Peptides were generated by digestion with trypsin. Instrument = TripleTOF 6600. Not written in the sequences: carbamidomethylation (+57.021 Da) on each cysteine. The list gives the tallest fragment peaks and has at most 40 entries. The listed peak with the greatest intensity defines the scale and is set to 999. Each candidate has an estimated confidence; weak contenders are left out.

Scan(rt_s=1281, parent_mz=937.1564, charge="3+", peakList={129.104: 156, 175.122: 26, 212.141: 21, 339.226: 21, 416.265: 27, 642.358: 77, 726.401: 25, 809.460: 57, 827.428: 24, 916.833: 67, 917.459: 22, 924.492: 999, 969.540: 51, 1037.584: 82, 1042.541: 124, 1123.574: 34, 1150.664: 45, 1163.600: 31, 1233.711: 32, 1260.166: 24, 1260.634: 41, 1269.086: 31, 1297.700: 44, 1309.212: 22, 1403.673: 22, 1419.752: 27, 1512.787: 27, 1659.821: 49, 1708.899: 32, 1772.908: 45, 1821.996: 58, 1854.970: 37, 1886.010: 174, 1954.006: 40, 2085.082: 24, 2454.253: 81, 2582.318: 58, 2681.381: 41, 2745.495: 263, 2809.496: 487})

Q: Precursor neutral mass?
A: 2808.447 Da = 3 × (m/z − 1.00728).

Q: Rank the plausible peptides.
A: KVQQELSRPGM(ox)LEM(ox)LLPGQPEAVAR, probability 99%

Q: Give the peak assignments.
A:
| m/z | ion |
|---|---|
| 175.122 | y1 |
| 416.265 | y4 |
| 642.358 | y6 |
| 827.428 | y8 |
| 924.492 | y9 |
| 969.540 | b8 |
| 1037.584 | y10 |
| 1042.541 | y19 2+ |
| 1150.664 | y11 |
| 1163.600 | y21 2+ |
| 1297.700 | y12 |
| 1512.787 | b13 |
| 1659.821 | b14 |
| 1708.899 | b15-CH4SO |
| 1772.908 | b15 |
| 1821.996 | b16-CH4SO |
| 1886.010 | b16 |
| 2454.253 | y22 |
| 2582.318 | y23 |
| 2681.381 | y24 |

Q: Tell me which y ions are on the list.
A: y1, y4, y6, y8, y9, y10, y11, y12, y19, y21, y22, y23 and y24.

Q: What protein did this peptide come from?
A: Glutathione synthetase (GSS, P48637, Homo sapiens), residues 306 to 330.

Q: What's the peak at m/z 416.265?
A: You are looking at y4 at m/z 416.265, which corresponds to the last 4 residues (AVAR), charge 1+.

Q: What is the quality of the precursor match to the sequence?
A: The theoretical m/z is 937.1615, which gives an error of -5.4 ppm.